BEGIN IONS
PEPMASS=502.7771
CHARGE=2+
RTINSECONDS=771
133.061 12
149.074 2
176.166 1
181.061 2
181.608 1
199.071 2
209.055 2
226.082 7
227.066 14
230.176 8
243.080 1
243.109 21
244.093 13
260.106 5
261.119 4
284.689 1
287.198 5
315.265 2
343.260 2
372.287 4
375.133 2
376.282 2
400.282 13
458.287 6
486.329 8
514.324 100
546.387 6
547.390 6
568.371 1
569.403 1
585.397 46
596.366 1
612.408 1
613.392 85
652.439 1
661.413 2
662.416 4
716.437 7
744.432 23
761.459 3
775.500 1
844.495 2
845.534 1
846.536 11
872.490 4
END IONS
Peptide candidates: {"[TMT6plex]-GLNVMQN": "secure, 98%"}
Formula: C39[13C]4H74N11[15N]O13S; Calculated monoisotopic mass: 1003.5324 Da; Mass error: +7.3 ppm; Matched intensity: 79%; Protein: Ribose import binding protein RbsB (rbsB, P02925); Species: Escherichia coli; Measured neutral mass: 1003.540 Da; Stretches of unproven order: none
Assigned peaks:
133.061 → y1
243.109 → y2-18
244.093 → y2-17
260.106 → int. MQ
261.119 → y2
287.198 → b1
372.287 → a2
375.133 → y3-17
400.282 → b2
486.329 → a3
514.324 → b3
585.397 → a4
596.366 → b4-17
613.392 → b4
716.437 → a5
744.432 → b5
844.495 → a6
872.490 → b6

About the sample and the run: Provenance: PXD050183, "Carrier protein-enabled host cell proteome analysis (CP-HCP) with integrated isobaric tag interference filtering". Sample organism: Escherichia coli. Experimental condition: strain: DH5-alpha; material: cell lysate digest; medium: LB broth. For digestion, trypsin was used. Instrument used: Orbitrap Fusion. Fragmentation used: HCD.